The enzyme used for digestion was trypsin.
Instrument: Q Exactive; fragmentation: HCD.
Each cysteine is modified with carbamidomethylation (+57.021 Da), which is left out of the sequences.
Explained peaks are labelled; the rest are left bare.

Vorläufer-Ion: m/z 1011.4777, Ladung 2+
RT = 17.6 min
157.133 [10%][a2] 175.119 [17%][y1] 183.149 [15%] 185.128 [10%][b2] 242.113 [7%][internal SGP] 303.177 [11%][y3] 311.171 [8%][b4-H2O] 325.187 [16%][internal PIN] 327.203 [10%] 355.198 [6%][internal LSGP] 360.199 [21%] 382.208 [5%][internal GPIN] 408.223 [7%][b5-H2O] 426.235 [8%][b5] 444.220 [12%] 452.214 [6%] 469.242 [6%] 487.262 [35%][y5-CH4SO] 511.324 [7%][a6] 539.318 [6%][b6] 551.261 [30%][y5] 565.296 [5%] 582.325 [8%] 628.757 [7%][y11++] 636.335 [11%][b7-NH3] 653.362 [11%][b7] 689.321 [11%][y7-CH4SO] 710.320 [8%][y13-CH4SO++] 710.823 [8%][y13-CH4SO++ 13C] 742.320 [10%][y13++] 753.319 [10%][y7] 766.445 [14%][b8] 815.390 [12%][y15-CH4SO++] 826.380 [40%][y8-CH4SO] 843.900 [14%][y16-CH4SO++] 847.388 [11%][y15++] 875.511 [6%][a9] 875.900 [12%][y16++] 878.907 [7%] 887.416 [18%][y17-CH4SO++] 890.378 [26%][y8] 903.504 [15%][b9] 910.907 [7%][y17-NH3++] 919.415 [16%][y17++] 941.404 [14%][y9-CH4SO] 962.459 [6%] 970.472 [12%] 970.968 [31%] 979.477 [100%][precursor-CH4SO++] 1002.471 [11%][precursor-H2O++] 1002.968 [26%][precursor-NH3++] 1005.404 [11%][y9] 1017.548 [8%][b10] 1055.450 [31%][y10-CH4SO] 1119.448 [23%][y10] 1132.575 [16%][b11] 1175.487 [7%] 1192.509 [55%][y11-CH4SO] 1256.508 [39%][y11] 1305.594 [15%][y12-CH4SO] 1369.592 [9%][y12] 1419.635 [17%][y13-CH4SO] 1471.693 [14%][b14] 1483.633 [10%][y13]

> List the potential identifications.
ALSGPINIHNDHSDTM(+15.99)GAR (confident)